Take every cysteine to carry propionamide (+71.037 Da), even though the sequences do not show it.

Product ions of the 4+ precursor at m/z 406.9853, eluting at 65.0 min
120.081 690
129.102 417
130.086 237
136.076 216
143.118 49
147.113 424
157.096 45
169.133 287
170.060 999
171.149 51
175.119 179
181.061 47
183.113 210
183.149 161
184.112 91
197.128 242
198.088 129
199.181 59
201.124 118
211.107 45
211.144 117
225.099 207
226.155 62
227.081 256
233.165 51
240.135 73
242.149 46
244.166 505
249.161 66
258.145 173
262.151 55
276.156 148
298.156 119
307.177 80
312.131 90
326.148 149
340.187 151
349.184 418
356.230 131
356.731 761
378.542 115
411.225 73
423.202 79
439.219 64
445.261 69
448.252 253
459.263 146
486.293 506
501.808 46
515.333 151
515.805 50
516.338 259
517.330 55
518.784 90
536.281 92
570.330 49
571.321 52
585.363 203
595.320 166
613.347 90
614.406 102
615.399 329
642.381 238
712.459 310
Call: SHSPAKPVLIFVSSR, probability 99%
Molecular formula: C74H121N21O20
Calculated mass: 1623.9097 Da
Error: +1.5 ppm
Cleavages seen: 8 of 14
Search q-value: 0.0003
Protein's organism: Homo sapiens
Measured neutral mass: 1623.912 Da
Order not shown by the fragments: S1-H2, P4-L9
Ion assignments: 175.119: y1; 262.151: y2; 349.184: y3; 448.252: y4; 595.320: y5; 225.099: b2; 312.131: b3; 459.263: b9++; 515.805: b10++; 120.081: immonium F

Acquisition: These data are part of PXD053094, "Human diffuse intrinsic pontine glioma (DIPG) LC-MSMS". The sample is from Homo sapiens. The protease used was trypsin. The peptide ions were fragmented by HCD; the mass spectrometer was Q Exactive HF.